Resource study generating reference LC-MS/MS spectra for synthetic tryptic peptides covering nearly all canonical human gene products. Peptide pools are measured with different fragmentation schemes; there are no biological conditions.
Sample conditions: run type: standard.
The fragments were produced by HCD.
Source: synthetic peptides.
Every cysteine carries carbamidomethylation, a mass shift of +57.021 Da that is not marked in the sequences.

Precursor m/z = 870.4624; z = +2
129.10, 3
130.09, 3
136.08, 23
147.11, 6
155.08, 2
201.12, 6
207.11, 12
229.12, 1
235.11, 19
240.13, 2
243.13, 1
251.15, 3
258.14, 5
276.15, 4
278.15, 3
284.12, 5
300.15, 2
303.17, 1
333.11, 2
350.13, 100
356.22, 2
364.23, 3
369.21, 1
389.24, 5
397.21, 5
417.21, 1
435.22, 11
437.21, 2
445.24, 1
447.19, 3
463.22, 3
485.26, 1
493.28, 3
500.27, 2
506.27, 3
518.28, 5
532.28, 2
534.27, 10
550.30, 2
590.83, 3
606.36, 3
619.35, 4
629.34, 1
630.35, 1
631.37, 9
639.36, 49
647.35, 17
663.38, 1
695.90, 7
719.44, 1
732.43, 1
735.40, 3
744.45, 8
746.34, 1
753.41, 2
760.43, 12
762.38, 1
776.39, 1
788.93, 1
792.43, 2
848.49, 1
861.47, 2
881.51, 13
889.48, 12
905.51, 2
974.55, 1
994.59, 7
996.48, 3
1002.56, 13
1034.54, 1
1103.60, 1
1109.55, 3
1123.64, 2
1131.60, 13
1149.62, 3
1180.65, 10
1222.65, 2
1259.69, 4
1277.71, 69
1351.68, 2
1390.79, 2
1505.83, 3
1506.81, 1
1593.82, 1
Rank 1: YADLPGELHIIELEK
Conf.: 99%
Modifications: none
Chemical formula: C80H126N18O25
Monoisotopic mass: 1738.9142 Da
Error: -2.2 ppm
Assignments: 350.13 (b3), 1277.71 (y11), 639.36 (y11^2), 136.08 (immonium Y), 235.11 (b2), 647.35 (int(PGELHI)), 881.51 (y7), 207.11 (a2), 435.22 (a4), 534.27 (int(PGELH)), 1180.65 (y10), 631.37 (y5), 744.45 (y6), 695.90 (y12^2), 994.59 (y8), 147.11 (y1), 201.12 (int(DL-CO)), 518.28 (y4), 284.12 (int(PGE)), 397.21 (int(ADLP)), 258.14 (y2-H2O), 389.24 (y3), 276.15 (y2), 1259.69 (y11-H2O), 996.48 (b9), 590.83 (y10^2), 130.09 (y1-NH3), 1505.83 (y13), 251.15 (int(LH)), 364.23 (int(LHI)), 463.22 (b4), 129.10 (y1-H2O), 493.28 (int(ELHI)), 1109.55 (b10), 1123.64 (y9), 1390.79 (y12), 1222.65 (b11), 300.15 (int(ADL)), 1351.68 (b12), 753.41 (y13^2), 356.22 (int(IIE)), 155.08 (int(PG)), 437.21 (int(GELH)), 500.27 (y4-H2O), 243.13 (int(EL)), 1593.82 (b14), 630.35 (y11-H2O^2), 746.34 (b7), 788.93 (y14^2), 229.12 (int(DL)), 485.26 (int(IELE))